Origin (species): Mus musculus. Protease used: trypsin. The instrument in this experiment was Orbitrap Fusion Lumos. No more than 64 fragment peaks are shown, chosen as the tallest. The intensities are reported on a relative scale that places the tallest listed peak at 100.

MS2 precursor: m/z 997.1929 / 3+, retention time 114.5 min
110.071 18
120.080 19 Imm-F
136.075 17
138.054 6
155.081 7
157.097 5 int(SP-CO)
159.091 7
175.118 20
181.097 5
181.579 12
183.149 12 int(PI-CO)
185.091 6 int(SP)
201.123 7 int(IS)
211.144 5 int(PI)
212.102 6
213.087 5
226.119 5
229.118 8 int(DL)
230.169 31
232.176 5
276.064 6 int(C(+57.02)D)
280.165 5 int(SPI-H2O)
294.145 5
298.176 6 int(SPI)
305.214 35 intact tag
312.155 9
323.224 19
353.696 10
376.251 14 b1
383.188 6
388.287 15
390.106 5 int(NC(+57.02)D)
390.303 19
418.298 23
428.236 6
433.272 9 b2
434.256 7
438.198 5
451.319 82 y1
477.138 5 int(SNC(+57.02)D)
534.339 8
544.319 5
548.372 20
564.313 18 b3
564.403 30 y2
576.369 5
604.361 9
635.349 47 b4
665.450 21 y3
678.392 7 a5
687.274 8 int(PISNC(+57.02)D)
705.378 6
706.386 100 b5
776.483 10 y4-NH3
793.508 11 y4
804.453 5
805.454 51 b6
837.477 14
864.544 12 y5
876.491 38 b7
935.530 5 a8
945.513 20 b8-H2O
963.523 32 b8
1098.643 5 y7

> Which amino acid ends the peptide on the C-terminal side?
Lysine, written K.

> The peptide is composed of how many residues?
It contains 23 residues.

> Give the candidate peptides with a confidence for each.
(+304.21)-AGMAAVASPISNC(+57.02)DLESFAQTLK(+304.21) 0.99

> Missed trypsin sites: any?
No, none.

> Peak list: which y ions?
y1, y2, y3, y4, y5 and y7.